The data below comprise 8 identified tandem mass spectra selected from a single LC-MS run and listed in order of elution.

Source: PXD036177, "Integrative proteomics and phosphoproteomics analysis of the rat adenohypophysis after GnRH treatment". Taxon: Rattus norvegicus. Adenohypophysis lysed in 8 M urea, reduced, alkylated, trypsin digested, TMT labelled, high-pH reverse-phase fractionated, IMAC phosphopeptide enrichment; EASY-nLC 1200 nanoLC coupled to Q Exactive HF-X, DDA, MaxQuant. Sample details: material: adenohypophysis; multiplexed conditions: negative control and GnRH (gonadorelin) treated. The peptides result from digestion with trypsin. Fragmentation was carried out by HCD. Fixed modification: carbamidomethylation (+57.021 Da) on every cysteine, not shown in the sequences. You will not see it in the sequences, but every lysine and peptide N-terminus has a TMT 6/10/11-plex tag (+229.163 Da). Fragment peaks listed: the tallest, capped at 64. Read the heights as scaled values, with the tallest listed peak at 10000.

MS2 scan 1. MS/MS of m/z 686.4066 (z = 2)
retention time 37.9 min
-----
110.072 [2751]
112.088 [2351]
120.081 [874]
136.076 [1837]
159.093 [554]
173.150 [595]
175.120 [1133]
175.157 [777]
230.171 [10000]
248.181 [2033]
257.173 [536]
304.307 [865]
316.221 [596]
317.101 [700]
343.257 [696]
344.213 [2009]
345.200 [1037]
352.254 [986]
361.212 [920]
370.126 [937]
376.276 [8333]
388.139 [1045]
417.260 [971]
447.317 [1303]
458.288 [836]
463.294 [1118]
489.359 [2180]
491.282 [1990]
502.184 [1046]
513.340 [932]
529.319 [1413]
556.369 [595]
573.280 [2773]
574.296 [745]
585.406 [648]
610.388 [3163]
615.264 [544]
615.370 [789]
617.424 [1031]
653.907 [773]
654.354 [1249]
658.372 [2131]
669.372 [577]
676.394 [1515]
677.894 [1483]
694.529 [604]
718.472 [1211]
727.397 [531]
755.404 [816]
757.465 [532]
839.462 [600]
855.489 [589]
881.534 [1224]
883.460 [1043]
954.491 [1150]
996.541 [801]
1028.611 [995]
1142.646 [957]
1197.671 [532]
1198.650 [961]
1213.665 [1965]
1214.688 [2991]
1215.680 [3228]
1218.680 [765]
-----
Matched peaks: imm. F 120.081 | imm. Y 136.076 | tag ion 230.171 | a1+ 316.221 | b1+ 344.213 | y1+ 376.276 | a2+ 463.294 | y2+ 489.359 | b2+ 491.282 | y3+ 617.424 | b3+ 654.354 | prec-NH3++ 677.894 | y4+ 718.472 | b4+ 755.404 | y5+ 881.534 | b5+ 883.460 | b6+ 996.541 | y6+ 1028.611
Assignment: NFYTQLK
How sure: confident, 99%
Modified residues: only the fixed ones | Formula: C59[13C]8H104N12[15N]2O16 | Share of listed intensity explained: 42% | Bonds covered: 6 of 6 | Neutral mass: 1370.799 Da

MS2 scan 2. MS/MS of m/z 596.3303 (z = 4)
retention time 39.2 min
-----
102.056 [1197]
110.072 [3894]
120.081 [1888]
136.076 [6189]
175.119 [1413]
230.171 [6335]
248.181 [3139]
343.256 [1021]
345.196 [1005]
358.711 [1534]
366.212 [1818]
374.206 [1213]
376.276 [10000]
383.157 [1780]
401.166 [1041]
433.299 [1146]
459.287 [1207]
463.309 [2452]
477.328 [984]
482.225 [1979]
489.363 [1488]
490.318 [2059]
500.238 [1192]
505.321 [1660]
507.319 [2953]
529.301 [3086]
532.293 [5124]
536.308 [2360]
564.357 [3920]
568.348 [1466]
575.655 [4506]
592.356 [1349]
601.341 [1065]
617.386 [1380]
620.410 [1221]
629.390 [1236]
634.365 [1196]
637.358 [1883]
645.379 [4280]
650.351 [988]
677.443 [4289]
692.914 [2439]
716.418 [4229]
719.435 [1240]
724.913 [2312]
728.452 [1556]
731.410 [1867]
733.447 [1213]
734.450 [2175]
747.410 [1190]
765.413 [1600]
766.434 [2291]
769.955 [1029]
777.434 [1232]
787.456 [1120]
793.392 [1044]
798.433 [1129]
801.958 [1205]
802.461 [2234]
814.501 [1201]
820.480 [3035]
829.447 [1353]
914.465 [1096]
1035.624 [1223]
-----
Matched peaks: imm. E 102.056 | tag ion 230.171 | y1+ 376.276 | y2+ 507.319 | b4+ 532.293 | a5+ 617.386 | y3+ 620.410 | b5+ 645.379 | y10-CH4SO++ 692.914 | b6+ 716.418 | y10++ 724.913 | y11-CH4SO++ 766.434 | b7+ 787.456 | y11++ 798.433
Assignment: SGTGIAAM[Oxidation]SVM[Oxidation]RPELIMK
How sure: fairly confident, 90%
Modified residues: oxidation on M8 and oxidation on M11 | Formula: C96[13C]8H182N24[15N]2O30S3 | Share of listed intensity explained: 33% | Bonds covered: 8 of 17 | Neutral mass: 2381.292 Da

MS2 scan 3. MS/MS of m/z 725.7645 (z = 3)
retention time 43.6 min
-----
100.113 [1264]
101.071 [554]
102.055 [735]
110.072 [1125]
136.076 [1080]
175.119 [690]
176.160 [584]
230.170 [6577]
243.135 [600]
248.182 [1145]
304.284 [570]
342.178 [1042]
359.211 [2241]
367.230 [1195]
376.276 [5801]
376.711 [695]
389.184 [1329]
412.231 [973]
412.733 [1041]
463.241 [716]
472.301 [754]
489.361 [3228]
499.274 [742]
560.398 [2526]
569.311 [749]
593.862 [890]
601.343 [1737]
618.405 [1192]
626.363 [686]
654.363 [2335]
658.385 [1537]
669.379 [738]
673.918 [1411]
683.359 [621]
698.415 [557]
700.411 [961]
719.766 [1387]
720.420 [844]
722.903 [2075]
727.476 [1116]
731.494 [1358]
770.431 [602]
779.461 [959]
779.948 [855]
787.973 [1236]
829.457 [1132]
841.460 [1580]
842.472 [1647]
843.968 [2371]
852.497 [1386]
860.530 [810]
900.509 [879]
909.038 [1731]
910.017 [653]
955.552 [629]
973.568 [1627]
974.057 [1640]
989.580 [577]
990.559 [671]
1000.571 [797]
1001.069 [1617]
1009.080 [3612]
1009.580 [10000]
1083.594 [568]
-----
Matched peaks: imm. E 102.055 | tag ion 230.170 | b1+ 359.211 | y1+ 376.276 | b2+ 472.301 | y2+ 489.361 | b6++ 593.862 | b3+ 601.343 | y3+ 618.405 | b7++ 658.385 | y7++ 673.918 | b4+ 700.411 | prec-H2O+++ 719.766 | b8++ 722.903 | y4+ 731.494 | b9-H2O++ 770.431 | y9-NH3++ 779.461 | y9++ 787.973 | b5+ 829.457 | b10++ 843.968 | y10++ 852.497 | y5+ 860.530 | b11++ 900.509 | y11++ 909.038 | y6+ 989.580
Assignment: EIEVEKEELELK
How sure: confident, 99%
Modified residues: only the fixed ones | Formula: C89[13C]12H170N17[15N]3O31 | Share of listed intensity explained: 46% | Bonds covered: 11 of 11 | Neutral mass: 2174.272 Da

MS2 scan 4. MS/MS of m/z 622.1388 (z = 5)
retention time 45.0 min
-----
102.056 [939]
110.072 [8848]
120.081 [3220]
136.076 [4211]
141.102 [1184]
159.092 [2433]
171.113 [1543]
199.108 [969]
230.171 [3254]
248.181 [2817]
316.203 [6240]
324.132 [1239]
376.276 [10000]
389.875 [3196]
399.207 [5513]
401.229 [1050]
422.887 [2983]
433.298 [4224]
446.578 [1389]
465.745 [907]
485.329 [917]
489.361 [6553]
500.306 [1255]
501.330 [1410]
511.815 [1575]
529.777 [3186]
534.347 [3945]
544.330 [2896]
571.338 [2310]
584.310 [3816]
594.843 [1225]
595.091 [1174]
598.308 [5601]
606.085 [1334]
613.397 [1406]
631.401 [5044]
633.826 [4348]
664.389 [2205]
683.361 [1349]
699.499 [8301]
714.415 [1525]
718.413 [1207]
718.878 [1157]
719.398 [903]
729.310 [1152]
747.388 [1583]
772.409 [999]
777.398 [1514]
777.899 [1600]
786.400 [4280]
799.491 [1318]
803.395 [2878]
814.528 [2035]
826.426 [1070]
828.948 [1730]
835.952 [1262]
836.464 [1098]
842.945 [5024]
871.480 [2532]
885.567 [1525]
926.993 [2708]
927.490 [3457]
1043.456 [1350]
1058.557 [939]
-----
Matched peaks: imm. E 102.056 | imm. H 110.072 | imm. Y 136.076 | imm. W 159.092 | VA internal 171.113 | tag ion 230.171 | HAD internal 324.132 | y1+ 376.276 | b9+++ 399.207 | b5++ 401.229 | b10+++ 422.887 | b6++ 465.745 | y2+ 489.361 | b3+ 501.330 | y7++ 511.815 | b8++ 529.777 | b9++ 598.308 | b10++ 633.826 | b4+ 664.389 | b11++ 683.361 | y4+ 699.499 | y10++ 714.415 | b12++ 718.878 | b13++ 747.388 | b20+++ 803.395 | y5+ 814.528 | y12++ 835.952 | y13++ 871.480 | y6+ 885.567 | b8+ 1058.557
Assignment: TVAYHEAGHAVAGWYLEHADPLLK
How sure: confident, 99%
Modified residues: only the fixed ones | Formula: C139[13C]8H218N34[15N]2O38 | Share of listed intensity explained: 54% | Bonds covered: 17 of 23 | Neutral mass: 3105.658 Da

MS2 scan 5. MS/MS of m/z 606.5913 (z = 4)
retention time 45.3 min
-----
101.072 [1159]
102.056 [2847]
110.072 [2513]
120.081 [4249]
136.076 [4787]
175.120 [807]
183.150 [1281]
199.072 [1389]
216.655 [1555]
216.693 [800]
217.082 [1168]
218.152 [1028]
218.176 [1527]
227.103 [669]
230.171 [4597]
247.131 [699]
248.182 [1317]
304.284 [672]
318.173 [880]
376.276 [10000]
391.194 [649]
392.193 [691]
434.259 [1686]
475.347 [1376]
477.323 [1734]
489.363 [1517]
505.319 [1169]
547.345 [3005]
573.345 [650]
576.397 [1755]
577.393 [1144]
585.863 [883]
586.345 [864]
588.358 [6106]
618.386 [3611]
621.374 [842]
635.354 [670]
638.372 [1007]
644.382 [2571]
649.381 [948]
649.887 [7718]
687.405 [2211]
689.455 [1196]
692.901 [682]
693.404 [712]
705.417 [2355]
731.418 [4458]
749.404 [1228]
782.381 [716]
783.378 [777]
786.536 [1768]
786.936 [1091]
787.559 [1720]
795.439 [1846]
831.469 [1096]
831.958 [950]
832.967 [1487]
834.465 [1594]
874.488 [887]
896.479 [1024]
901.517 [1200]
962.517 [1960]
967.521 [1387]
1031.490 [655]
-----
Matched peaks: imm. Q 101.072 | imm. E 102.056 | imm. F 120.081 | imm. Y 136.076 | SE-H2O internal 199.072 | SE internal 217.082 | tag ion 230.171 | y1+ 376.276 | b2+ 434.259 | y2+ 505.319 | b3+ 547.345 | y8++ 585.863 | b4+ 618.386 | y9++ 621.374 | y10++ 649.887 | b5-H2O+ 687.405 | b5+ 705.417 | y11++ 731.418 | y12-NH3++ 786.936 | y12++ 795.439 | b6+ 834.465 | y6+ 901.517 | b7+ 962.517
Assignment: GFLASEQYGALRPDLAEK
How sure: confident, 99%
Modified residues: only the fixed ones | Formula: C104[13C]8H177N25[15N]2O32 | Share of listed intensity explained: 56% | Bonds covered: 12 of 17 | Neutral mass: 2422.336 Da

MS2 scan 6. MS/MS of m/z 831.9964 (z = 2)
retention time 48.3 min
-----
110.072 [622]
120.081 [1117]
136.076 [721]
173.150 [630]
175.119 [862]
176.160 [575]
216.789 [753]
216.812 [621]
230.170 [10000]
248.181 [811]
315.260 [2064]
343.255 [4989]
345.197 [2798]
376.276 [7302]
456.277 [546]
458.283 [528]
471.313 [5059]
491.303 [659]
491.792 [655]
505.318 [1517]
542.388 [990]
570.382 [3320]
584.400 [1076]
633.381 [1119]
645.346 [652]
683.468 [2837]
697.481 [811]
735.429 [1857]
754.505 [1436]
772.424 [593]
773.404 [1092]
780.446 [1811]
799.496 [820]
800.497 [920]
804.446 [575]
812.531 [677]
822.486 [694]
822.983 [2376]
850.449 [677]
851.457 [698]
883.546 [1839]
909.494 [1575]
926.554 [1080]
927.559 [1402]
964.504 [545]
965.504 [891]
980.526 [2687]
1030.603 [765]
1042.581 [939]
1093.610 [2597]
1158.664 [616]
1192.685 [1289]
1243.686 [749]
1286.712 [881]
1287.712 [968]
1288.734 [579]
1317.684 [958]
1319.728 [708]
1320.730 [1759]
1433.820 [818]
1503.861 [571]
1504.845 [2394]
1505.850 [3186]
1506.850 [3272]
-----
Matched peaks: imm. F 120.081 | tag ion 230.170 | a1+ 315.260 | b1+ 343.255 | y1+ 376.276 | b2+ 471.313 | y2+ 505.318 | a3+ 542.388 | b3+ 570.382 | y3+ 633.381 | b4+ 683.468 | b5+ 754.505 | y4+ 780.446 | prec-H2O++ 822.983 | b6+ 883.546 | y5+ 909.494 | y6+ 980.526 | b7+ 1030.603 | y7+ 1093.610 | b8+ 1158.664 | y8+ 1192.685 | b9+ 1287.712 | y9+ 1320.730
Assignment: LQVLAEFQEK
How sure: confident, 99%
Modified residues: only the fixed ones | Formula: C71[13C]8H129N15[15N]2O21 | Share of listed intensity explained: 59% | Bonds covered: 9 of 9 | Neutral mass: 1661.978 Da

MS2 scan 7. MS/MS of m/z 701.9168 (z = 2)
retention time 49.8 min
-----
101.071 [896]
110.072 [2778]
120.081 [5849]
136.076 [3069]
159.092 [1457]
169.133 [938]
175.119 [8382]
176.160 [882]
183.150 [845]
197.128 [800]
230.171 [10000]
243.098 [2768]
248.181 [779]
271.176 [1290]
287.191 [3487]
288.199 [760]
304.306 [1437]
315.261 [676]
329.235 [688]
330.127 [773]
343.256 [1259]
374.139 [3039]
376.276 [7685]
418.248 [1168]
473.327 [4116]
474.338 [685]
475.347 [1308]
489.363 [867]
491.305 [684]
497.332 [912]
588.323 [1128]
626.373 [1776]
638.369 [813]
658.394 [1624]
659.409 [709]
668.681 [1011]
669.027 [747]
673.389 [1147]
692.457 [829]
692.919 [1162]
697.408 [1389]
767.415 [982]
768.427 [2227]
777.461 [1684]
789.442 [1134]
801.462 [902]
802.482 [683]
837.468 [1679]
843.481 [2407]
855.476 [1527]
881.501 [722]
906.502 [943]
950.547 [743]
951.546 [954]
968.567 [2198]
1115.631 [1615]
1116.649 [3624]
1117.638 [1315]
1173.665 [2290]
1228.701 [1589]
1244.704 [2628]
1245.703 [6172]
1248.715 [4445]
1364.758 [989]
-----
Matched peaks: imm. F 120.081 | y1+ 175.119 | tag ion 230.171 | y2-NH3+ 271.176 | b1+ 287.191 | y2+ 288.199 | y3-NH3+ 418.248 | b3+ 497.332 | b4+ 626.373 | prec-H2O++ 692.919 | b5+ 697.408 | y7+ 777.461 | b7-H2O+ 837.468 | b7+ 855.476 | y8+ 906.502 | b8-H2O+ 950.547 | b8+ 968.567 | b9+ 1115.631 | y10+ 1116.649 | b10+ 1228.701
Assignment: GPIEAASLFLR
How sure: confident, 99%
Modified residues: only the fixed ones | Formula: C62[13C]4H108N15[15N]O17 | Share of listed intensity explained: 41% | Bonds covered: 8 of 10 | Neutral mass: 1401.819 Da

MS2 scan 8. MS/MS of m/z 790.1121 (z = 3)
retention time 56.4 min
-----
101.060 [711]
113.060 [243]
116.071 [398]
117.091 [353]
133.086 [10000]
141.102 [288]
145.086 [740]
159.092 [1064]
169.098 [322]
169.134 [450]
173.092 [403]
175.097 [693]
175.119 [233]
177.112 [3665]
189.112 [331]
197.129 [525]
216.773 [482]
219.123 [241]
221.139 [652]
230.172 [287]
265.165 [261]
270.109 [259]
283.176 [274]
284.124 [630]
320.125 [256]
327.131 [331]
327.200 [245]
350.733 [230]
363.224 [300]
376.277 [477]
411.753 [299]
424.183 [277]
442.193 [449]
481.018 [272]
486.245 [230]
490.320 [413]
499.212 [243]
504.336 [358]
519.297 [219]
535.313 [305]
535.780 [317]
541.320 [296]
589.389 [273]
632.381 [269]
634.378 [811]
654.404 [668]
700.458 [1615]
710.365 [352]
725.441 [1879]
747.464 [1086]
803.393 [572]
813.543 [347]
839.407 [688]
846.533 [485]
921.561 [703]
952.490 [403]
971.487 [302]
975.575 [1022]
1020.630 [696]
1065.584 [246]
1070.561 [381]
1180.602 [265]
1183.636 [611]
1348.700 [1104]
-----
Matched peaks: y1+ 175.119 | tag ion 230.172 | b3+ 541.320 | b4+ 654.404 | y5+ 710.365 | b5+ 725.441 | y6+ 839.407 | b7+ 921.561 | y7+ 952.490 | b8+ 1020.630 | y8+ 1065.584 | y9+ 1180.602 | y11+ 1348.700
Assignment: DPVLAPVVPADLLEYCLVR
How sure: confident, 99%
Modified residues: only the fixed ones | Formula: C106[13C]4H179N24[15N]O30S | Share of listed intensity explained: 18% | Bonds covered: 11 of 18 | Neutral mass: 2367.314 Da